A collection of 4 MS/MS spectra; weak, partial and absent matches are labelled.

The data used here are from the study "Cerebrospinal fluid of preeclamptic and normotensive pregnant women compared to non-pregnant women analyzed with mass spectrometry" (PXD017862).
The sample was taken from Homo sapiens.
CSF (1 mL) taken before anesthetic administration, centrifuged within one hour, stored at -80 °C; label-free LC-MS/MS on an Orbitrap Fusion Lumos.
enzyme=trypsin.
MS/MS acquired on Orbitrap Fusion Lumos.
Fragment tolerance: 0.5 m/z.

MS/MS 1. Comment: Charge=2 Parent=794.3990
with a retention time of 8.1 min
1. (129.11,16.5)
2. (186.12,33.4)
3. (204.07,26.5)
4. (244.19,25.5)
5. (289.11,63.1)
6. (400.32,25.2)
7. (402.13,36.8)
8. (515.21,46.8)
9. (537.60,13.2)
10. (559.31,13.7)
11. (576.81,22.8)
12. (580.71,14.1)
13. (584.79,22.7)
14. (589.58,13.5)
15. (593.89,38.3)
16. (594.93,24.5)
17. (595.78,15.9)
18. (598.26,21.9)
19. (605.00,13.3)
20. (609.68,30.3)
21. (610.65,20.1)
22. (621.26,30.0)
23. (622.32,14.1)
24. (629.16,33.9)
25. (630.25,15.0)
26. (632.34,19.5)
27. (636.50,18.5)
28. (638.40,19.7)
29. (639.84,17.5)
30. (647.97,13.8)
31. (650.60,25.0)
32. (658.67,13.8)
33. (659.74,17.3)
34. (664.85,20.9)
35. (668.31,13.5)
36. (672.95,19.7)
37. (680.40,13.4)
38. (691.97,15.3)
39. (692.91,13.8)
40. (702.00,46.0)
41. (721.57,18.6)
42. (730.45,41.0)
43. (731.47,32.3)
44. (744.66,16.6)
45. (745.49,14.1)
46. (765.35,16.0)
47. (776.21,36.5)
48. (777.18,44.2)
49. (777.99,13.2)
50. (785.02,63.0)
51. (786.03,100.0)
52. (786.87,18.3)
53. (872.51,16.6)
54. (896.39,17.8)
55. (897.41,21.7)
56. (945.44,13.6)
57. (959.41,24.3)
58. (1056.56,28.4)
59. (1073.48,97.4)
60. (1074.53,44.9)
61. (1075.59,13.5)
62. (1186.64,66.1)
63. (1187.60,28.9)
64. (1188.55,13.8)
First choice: GQCIINSNKDDRPK [secure, 99%]
Source protein: Afamin (AFM, P43652)
Fragment annotation: 129.11: y1-H2O, 186.12: b2, 244.19: y2, 289.11: b3, 400.32: y3, 402.13: b4, 515.21: b5 or y4, 593.89: y10^2, 629.16: b6, 650.60: y11^2, 672.95: b12^2, 702.00: y12^2, 785.02: precursor-H2O^2, 872.51: y7, 959.41: y8, 1073.48: y9, 1074.53: y9 isotope, 1186.64: y10, 1187.60: y10 isotope

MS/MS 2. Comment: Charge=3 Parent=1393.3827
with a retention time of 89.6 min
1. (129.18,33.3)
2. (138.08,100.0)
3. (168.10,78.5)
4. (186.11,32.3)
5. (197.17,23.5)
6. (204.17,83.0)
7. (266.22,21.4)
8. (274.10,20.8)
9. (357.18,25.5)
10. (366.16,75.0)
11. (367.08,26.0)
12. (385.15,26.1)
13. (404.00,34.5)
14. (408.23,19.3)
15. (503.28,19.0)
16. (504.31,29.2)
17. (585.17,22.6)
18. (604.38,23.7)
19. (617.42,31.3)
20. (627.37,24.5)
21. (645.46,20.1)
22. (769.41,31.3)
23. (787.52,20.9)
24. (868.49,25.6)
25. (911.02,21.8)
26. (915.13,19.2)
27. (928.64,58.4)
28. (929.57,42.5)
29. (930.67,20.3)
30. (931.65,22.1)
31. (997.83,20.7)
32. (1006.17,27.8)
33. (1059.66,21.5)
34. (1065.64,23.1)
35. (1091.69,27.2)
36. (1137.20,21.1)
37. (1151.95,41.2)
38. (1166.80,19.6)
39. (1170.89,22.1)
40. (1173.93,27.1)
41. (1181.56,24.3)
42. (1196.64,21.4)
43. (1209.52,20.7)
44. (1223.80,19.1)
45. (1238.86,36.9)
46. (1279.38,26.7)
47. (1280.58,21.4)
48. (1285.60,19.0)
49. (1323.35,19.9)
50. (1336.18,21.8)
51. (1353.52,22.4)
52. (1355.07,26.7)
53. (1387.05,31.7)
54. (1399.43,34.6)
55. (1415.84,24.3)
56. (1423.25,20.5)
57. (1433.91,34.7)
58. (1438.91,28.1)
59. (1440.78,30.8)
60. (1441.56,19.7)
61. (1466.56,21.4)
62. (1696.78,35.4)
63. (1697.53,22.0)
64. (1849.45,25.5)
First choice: AAPSVTLFPPSSEELQANKATLVC[+57.0215]LISDFYPGAVTVAWK [outside chance, 35%]
Fragment annotation: 129.18: y1-H2O, 408.23: b5-H2O, 503.28: y4, 604.38: y5, 769.41: b8-H2O, 787.52: b8, 928.64: y9, 929.57: y9 isotope, 1091.69: y10, 1238.86: y11, 1438.91: y26-H2O^2, 1440.78: y13, 1696.78: y31^2

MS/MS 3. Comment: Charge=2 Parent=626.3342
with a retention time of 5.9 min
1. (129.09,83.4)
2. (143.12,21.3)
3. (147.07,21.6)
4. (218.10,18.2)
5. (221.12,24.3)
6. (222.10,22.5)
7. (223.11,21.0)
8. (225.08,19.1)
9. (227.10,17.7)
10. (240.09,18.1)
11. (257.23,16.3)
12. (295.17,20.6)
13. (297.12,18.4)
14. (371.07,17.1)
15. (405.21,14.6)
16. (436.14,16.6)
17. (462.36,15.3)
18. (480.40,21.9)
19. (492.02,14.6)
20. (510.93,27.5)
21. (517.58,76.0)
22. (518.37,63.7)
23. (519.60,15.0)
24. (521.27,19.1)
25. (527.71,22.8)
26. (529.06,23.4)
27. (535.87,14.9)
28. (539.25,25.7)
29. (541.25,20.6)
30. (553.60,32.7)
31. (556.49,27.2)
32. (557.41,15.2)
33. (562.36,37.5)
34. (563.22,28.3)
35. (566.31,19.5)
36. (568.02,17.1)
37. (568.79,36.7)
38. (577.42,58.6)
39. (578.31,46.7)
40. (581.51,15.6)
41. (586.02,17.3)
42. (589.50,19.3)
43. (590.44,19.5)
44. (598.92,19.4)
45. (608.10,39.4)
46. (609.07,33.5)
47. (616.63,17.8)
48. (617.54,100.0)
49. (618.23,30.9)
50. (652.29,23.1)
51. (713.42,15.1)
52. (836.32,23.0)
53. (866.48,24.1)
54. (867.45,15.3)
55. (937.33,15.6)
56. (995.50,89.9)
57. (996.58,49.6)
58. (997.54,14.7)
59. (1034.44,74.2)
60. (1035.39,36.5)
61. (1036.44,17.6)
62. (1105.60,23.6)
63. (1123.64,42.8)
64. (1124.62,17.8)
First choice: KKETILCSSDK [secure, 99%]
Source protein: Calsyntenin-1 (CLSTN1, O94985)
Fragment annotation: 129.09: y1-H2O, 147.07: y1, 257.23: b2, 436.14: y4, 521.27: y5-H2O, 539.25: y5, 553.60: b10^2 or y10-H2O^2, 562.36: y10^2, 617.54: precursor-H2O^2, 652.29: y6, 713.42: b6, 866.48: y8, 867.45: y8 isotope, 995.50: y9, 996.58: y9 isotope, 1105.60: b10, 1123.64: y10, 1124.62: y10 isotope

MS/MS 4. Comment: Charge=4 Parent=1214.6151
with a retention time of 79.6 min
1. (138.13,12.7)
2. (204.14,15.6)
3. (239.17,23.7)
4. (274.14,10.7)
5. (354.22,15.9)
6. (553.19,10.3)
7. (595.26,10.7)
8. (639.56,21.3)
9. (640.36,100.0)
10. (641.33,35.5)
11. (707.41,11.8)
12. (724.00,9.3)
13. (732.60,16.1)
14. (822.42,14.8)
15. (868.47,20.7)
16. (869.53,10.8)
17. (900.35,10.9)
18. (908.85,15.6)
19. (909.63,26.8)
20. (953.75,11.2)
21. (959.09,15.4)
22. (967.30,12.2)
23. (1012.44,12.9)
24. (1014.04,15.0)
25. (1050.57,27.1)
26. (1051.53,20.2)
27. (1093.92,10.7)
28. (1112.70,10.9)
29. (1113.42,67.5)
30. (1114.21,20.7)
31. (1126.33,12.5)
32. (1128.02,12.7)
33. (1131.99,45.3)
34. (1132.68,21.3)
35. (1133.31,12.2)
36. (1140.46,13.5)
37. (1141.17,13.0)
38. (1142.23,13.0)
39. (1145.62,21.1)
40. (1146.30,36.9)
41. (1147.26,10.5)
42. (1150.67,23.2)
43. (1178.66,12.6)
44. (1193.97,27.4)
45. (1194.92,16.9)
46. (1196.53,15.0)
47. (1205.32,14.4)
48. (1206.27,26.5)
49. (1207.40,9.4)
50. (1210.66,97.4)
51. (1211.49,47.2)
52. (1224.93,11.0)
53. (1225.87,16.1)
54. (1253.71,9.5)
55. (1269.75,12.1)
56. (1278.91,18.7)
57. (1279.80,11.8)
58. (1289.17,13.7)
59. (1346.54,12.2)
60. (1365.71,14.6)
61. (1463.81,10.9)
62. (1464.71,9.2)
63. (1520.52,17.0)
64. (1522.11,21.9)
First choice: no reliable match